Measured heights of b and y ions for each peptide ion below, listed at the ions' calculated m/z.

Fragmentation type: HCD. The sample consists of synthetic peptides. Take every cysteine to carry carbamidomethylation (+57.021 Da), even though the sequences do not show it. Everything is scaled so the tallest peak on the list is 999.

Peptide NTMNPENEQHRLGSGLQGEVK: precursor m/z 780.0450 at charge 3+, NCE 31
147.11 122 y1
216.10 296 b2
246.18 92 y2
347.14 82 b3
375.22 20 y3
432.25 71 y4
461.18 31 b4
560.30 20 y5
572.33 31 y11++
598.24 10 b10++
640.86 31 y12++
704.89 41 y13++
730.41 20 y7
761.35 20 b13++
769.41 51 y14++
826.43 163 y15++
890.95 112 y16++
939.48 999 y17++
996.50 347 y18++
1046.98 31 b19++
1062.02 184 y19++
1112.54 31 y20++
1143.65 41 y11
1280.71 41 y12
1408.77 20 y13
1906.88 10 b17

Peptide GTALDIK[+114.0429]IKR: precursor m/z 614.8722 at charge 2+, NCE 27
159.08 70 b2
175.12 280 y1
230.11 140 b3
303.21 150 y2
343.20 90 b4
386.26 90 y5++
416.30 190 y3
443.78 190 y6++
458.22 160 b5
500.32 529 y7++
535.84 759 y8++
571.31 80 b6
586.36 200 y9++
658.44 440 y4
771.52 410 y5
813.45 90 b7
886.55 999 y6
926.53 110 b8
999.63 280 y7
1054.63 60 b9
1070.67 200 y8

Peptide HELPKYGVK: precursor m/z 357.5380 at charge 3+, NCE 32
147.11 594 y1
246.18 152 y2
267.11 999 b2
303.17 25 b5++
303.20 480 y3
346.21 101 y6++
380.19 809 b3
384.71 63 b6++
413.22 89 b7++
466.27 632 y4
467.27 126 y8++
477.25 51 b4
594.36 101 y5
605.34 38 b5
691.41 89 y6

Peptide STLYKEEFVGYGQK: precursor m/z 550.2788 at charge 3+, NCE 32
147.11 70 y1
189.09 210 b2
248.13 10 y4++
275.17 30 y2
302.17 30 b3
326.18 30 y6++
332.19 230 y3
465.23 40 b4
495.26 150 y4
552.28 999 y5
592.80 260 y10++
651.35 270 y6
674.33 200 y11++
722.37 60 b6
730.87 170 y12++
781.40 50 y13++
798.41 130 y7
851.41 190 b7
927.46 120 y8
998.48 170 b8
1056.50 270 y9
1184.59 80 y10

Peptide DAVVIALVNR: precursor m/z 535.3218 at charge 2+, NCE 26
175.12 20 y1
187.07 290 b2
286.14 779 b3
289.16 80 y2
343.22 30 y6++
385.21 430 b4
388.23 180 y3
392.76 40 y7++
442.29 40 y8++
498.29 110 b5
501.31 280 y4
569.33 110 b6
572.35 699 y5
682.41 40 b7
685.44 999 y6
784.50 849 y7
883.57 70 y8

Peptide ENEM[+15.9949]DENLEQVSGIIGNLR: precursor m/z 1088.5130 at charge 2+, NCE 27
175.12 120 y1
244.09 30 b2
288.20 100 y2
373.14 40 b3
402.25 80 y3
459.27 809 y4
520.17 40 b4
572.35 619 y5
635.20 60 b5
685.44 90 y6
742.46 340 y7
764.24 60 b6
829.49 999 y8
878.28 50 b7
928.56 380 y9
966.97 20 y17++
991.37 130 b8
1056.62 450 y10
1120.41 70 b9
1185.66 450 y11
1248.47 50 b10
1298.74 170 y12
1347.54 80 b11
1412.79 180 y13
1434.57 20 b12
1541.83 50 y14
1604.67 30 b14
1656.86 60 y15
1717.76 20 b15
1803.89 10 y16